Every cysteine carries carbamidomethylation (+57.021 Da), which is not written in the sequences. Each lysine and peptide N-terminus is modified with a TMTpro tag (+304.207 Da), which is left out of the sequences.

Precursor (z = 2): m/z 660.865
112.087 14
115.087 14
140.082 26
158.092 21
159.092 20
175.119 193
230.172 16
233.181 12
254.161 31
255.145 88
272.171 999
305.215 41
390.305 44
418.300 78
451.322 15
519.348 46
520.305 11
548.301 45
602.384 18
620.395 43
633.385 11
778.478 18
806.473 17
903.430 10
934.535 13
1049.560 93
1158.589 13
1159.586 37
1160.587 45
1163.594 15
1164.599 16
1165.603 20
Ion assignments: imm(R-NH3) (112.087), y1-NH3 (158.092), imm(W) (159.092), y1 (175.119), y2-H2O (254.161), y2-NH3 (255.145), y2 (272.171), intact tag (305.215), a1 (390.305), b1 (418.300), b2 (519.348), b3-H2O (602.384), b3 (620.395), a4 (778.478), b4 (806.473), y7 (903.430), b5 (934.535), b6 (1049.560)
Candidate peptides:
#1 ITTWQDPR (prob. 0.99)
Mods: only the fixed ones
Chemical formula: C53[13C]7H94N14[15N]2O17
Bond coverage: 7 of 7
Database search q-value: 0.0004
From protein: WW domain-containing transcription regulator protein 1 (WWTR1, Q9GZV5)
Residues: 149-156
Species: Homo sapiens
Order not fixed by the main ion series: none

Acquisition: Material from Homo sapiens was analysed. Recorded for this sample: material: cells. Cleaved with trypsin. Dissociation method: HCD.